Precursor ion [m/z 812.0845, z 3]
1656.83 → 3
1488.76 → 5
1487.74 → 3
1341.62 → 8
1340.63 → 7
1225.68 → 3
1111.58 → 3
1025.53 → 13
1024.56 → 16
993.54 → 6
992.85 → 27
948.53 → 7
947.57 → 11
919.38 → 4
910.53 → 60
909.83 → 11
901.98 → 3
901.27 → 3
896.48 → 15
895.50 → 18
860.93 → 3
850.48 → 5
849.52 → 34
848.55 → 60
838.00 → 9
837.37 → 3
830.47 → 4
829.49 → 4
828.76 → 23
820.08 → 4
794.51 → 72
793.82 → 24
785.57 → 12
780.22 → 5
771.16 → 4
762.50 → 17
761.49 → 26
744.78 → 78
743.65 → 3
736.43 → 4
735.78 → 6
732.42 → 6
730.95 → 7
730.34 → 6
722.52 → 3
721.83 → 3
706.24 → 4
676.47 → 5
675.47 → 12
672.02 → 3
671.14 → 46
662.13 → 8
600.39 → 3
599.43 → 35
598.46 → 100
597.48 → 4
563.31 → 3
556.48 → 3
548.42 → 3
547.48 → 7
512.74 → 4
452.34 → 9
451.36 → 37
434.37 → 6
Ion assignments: 451.36: y1+; 598.46: y2+; 761.49: y3+; 848.55: y4+; 947.57: y5+; 675.47: b3+; 732.42: b4+; 895.50: b5+; 1024.56: b6+; 1111.58: b7+; 556.48: b7++; 1225.68: b8+; 1340.63: b9+; 671.14: b9++; 1487.74: b10+; 744.78: b10++; 793.82: b11++; 837.37: b12++; 992.85: b14++; 1656.83: b12-NH3+; 828.76: b12-H2O++; 909.83: b13-H2O++; 452.34: y1+ 13C; 599.43: y2+ 13C; 676.47: b3+ 13C; 849.52: y4+ 13C; 948.53: y5+ 13C; 1025.53: b6+ 13C
Match: (tmtpro)-ELQGYESNDFVSYFK(tmtpro)
Match confidence: near certain, 99%
Chemical formula: C100[13C]14H166N20[15N]4O34 | Monoisotopic mass: 2433.2349 Da | Precursor mass error: -1.3 ppm | Explained intensity: 66% | Cleavages seen: 12 of 14 | Taxon: Homo sapiens | Measured neutral mass: 2433.232 Da

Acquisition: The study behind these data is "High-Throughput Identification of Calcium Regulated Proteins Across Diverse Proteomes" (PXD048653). The analysed material came from Homo sapiens. The sample: strain: HEK293T; material: cell lysate, soluble fraction after heating; treatment: thermal gradient 42-62 °C (PISA); fraction: 3. Peptides were produced with trypsin as the protease. Acquisition details: instrument Orbitrap Eclipse, fragmentation CID. Fragments were measured at unit resolution, so match them within 0.5 m/z.